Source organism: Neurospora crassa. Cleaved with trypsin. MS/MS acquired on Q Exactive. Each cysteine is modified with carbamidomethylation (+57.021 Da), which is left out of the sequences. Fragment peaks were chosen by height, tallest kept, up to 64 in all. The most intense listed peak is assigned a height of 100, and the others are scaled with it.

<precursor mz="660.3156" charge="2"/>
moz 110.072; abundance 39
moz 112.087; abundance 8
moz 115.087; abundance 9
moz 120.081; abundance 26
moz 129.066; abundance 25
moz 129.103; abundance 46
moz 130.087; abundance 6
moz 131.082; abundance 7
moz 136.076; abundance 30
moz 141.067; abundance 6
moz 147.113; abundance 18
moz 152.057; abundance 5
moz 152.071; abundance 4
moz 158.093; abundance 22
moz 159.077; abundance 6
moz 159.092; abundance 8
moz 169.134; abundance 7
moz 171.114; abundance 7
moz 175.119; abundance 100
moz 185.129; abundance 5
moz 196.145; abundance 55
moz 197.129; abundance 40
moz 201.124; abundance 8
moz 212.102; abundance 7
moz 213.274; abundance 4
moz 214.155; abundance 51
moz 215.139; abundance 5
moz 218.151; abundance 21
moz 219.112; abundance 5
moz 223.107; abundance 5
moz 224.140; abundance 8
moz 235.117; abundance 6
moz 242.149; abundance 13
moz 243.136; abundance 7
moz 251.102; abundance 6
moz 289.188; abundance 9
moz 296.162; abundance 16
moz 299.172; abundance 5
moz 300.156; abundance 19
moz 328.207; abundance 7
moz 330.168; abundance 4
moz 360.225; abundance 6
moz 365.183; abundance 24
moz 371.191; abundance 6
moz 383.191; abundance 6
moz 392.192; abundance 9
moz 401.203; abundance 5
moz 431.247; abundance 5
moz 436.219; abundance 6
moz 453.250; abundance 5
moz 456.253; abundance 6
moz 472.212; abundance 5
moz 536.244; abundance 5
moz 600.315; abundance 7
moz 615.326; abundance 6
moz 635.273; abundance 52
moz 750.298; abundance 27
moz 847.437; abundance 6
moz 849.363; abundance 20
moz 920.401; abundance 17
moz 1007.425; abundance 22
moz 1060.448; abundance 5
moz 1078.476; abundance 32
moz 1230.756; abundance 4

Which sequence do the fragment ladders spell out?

Precursor record: m/z 660.3156 | charge 2+ | neutral mass 1318.617 Da.

y series | from C-terminus | start H2O + H+ (19.018):
y1 175.119: +156.101 = R
y3 472.212: +297.093 = possibly C(+57.02) + H (order not shown)
y4 635.273: +163.061 = Y
y5 750.298: +115.025 = D
y6 849.363: +99.065 = V
y7 920.401: +71.038 = A
y8 1007.425: +87.024 = S
y9 1078.476: +71.051 = A
Intact peptide (MH+) less the final y ion: 241.15 = possibly L/I + Q (order not shown)

These singly charged ions give only part of the sequence: <gap 241.15>ASAVDY<gap 297.093>R.

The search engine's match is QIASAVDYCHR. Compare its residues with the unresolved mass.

The gap of 241.15 is QI, calculated 241.143.
The gap of 297.093 is C[+57.0215]H, calculated 297.090.
The peptide's calculated mass is 1318.609 Da.

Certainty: 0.99
Peak assignments: 175.119 is y1, 472.212 is y3, 635.273 is y4, 750.298 is y5, 849.363 is y6, 920.401 is y7, 1007.425 is y8, 1078.476 is y9, 242.149 is b2, 158.093 is y1-NH3, 1060.448 is y9-H2O, 224.140 is b2-H2O, 296.162 is b3-NH3, 383.191 is b4-NH3, 453.250 is b5-H2O, 214.155 is a2, 131.082 is internal AS-CO, 141.067 is internal AS-H2O, 159.077 is internal AS, 171.114 is internal AV, 185.129 is internal IA, 110.072 is imm H, 112.087 is imm R-NH3, 136.076 is imm Y